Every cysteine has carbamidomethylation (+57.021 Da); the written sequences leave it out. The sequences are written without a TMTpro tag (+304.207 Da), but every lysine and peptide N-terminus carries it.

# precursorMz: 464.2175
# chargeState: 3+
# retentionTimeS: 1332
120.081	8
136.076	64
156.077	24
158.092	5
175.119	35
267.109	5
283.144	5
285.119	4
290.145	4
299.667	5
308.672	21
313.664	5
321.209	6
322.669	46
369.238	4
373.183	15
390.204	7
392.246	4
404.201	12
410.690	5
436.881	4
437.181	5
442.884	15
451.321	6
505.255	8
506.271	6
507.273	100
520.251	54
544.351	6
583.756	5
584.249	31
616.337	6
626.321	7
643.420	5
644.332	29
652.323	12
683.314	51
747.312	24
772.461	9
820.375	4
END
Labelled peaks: 175.119 -> y1+ +R, 290.145 -> y2+ +D, 437.181 -> y3+ +M[+15.9949], 584.249 -> y4+ +F, 747.312 -> y5+ +Y, 392.246 -> b1+ +S, 507.273 -> b2+ +D, 644.332 -> b3+ +H, 322.669 -> b3++, 404.201 -> b4++ +Y, 158.092 -> y1-NH3+, 373.183 -> y3-CH4SO+, 520.251 -> y4-CH4SO+, 683.314 -> y5-CH4SO+, 820.375 -> y6-CH4SO+, 626.321 -> b3-H2O+, 313.664 -> b3-H2O++, 616.337 -> a3+, 442.884 -> parent-CH4SO+++, 120.081 -> immonium F, 136.076 -> immonium Y
Rank 1: SDHYFM[+15.9949]DR
Reliability: 99%
Modifications: oxidation on M6
Calculated monoisotopic mass: 1389.6308 Da
Mass error: -0.1 ppm
Share of listed intensity explained: 79%
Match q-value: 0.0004
Protein match: Leucine-rich PPR motif-containing protein, mitochondrial (Lrpprc, Q6PB66)
Residues: 295-302
Measured neutral mass: 1389.631 Da
Order not fixed by the main ion series: none

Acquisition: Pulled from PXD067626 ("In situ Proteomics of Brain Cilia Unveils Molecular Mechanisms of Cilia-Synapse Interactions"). This sample is of Mus musculus origin. Conditions of this sample: extract: streptavidin-enriched biotinylated proteins; fraction: fraction 2. Proteins were subjected to digestion with trypsin. Frag. method: HCD.